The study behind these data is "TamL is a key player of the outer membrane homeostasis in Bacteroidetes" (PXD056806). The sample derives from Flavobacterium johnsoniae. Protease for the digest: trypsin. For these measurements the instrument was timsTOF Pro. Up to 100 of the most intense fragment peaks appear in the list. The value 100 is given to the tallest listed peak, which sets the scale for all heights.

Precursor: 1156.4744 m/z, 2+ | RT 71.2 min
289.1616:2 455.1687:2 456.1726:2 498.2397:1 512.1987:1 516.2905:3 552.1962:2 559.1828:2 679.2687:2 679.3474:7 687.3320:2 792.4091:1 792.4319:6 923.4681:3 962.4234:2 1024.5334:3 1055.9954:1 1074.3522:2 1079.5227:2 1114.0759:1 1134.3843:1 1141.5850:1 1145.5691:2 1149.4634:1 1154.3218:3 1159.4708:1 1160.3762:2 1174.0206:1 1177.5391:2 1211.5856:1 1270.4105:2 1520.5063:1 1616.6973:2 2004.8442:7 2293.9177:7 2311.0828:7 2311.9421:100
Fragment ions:
  2311.9421 precursor
  2004.8442 y17
  679.3474 y5
  792.4319 y6
  1024.5334 y8
  923.4681 y7
  516.2905 y4
  289.1616 y2
  455.1687 b3
  1270.4105 b11-18
  512.1987 b4
  1520.5063 b13
Top candidate: FC(cam)FGGEDC(cam)EGETMIYNINR [firm]
Mods: carbamidomethylation on C2 and carbamidomethylation on C8; Elemental formula: C97H142N26O34S3; Theoretical neutral mass: 2310.9344 Da; Intensity explained: 72%; Bonds covered: 9 of 18; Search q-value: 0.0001; Neutral mass: 2310.934 Da; Order not fixed by the main ion series: F1-C2, G5-E11, N16-I17, N18-R19